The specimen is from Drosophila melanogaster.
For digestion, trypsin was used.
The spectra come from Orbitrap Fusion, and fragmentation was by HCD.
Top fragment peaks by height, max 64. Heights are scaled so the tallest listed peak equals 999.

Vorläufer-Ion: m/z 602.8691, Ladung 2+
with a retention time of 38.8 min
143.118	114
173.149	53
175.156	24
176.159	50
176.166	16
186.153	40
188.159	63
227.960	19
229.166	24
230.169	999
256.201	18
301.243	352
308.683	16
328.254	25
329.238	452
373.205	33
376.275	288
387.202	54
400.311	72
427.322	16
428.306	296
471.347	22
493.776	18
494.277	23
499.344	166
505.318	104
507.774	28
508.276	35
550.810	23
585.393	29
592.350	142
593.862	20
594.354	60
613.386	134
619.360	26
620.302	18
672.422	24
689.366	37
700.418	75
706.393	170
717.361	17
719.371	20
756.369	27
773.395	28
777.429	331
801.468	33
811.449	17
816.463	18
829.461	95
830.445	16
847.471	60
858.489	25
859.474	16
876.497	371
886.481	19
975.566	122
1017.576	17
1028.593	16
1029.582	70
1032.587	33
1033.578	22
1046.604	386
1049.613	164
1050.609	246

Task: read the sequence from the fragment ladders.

The precursor's neutral mass is 1203.724 Da, given m/z 602.8691 and charge 2+.

y series | from C-terminus | start H2O + H+ (19.018):
y1 376.275: +357.257 = K(+229.16)
y2 505.318: +129.043 = E
y3 592.350: +87.032 = S
y4 706.393: +114.043 = N
y5 777.429: +71.036 = A
y6 876.497: +99.068 = V
From the last y ion to the whole peptide (MH+): 328.23 = V with the terminal +229.16

b fragments, read from the N-terminus, starting with one proton (1.007):
b1 329.238: +328.231 = V with the terminal +229.16
b2 428.306: +99.068 = V
b3 499.344: +71.038 = A
b4 613.386: +114.042 = N
b5 700.418: +87.032 = S
b6 829.461: +129.043 = E
Interval from the last b ion to the full peptide (MH+ less H2O): 357.26 = K(+229.16)

Peptide matched to the spectrum: (+229.16)-VVANSEK(+229.16), computed mass 1203.723 Da.

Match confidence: secure, 99%
What each peak is:
376.275	y1
505.318	y2
592.350	y3
706.393	y4
777.429	y5
876.497	y6
329.238	b1
428.306	b2
499.344	b3
613.386	b4
700.418	b5
829.461	b6
689.366	y4-NH3
858.489	y6-H2O
859.474	y6-NH3
811.449	b6-H2O
301.243	a1
400.311	a2
471.347	a3
585.393	a4
672.422	a5
801.468	a6
593.862	prec-H2O^2
594.354	prec-NH3^2
230.169	intact tag